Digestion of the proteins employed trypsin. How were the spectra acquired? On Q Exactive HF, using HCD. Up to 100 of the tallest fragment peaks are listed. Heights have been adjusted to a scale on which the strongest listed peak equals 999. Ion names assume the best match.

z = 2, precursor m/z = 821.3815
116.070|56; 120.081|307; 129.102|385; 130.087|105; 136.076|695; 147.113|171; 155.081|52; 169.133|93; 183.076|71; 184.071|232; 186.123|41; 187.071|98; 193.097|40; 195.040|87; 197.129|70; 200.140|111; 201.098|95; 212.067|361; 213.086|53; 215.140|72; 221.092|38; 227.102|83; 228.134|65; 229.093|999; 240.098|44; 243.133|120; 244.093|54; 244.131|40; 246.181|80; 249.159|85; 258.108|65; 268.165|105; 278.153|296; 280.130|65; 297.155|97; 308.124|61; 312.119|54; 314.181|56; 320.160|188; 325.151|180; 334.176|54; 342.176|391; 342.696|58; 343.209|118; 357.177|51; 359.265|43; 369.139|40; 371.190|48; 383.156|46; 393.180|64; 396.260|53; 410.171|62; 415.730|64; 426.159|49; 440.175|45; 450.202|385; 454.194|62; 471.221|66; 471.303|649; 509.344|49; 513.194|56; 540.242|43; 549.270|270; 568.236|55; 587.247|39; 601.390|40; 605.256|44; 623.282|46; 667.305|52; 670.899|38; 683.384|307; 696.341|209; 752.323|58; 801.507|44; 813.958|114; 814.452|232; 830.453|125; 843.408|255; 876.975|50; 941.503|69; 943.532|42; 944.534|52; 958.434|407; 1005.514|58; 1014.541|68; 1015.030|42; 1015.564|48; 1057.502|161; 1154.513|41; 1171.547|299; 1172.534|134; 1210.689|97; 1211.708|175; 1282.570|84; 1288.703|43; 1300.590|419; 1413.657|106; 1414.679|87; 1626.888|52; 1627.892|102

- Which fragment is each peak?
  b2 at 229.09, y11 at 1300.59, y8 at 958.43, b3 at 342.18, y4 at 450.20, y1-18 at 129.10, b2-17 at 212.07, imm F at 120.08, y10 at 1171.55, y2 at 278.15, y5 at 549.27, y7 at 843.41, y6 at 696.34, b3-17 at 325.15, y1 at 147.11, y9 at 1057.50, internal IE at 243.13, internal NI-28 at 200.14, y1-17 at 130.09, a2 at 201.10, y11-18 at 1282.57, internal IE-28 at 215.14, b4 at 471.22, internal NI at 228.13, y3 at 393.18, internal DFF at 410.17, b4-17 at 454.19, a3 at 314.18, b5-17 at 568.24, internal EN at 244.09, b6-17 at 667.31, internal NIE at 357.18, y10-17 at 1154.51

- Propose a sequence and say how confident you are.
  NNIENVDFFVGDMK 0.99

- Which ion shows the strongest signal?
  The ion b2 gives the peak at m/z 229.093; it corresponds to the first 2 residues (NN), charge 1+.

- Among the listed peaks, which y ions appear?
  y1, y2, y3, y4, y5, y6, y7, y8, y9, y10 and y11.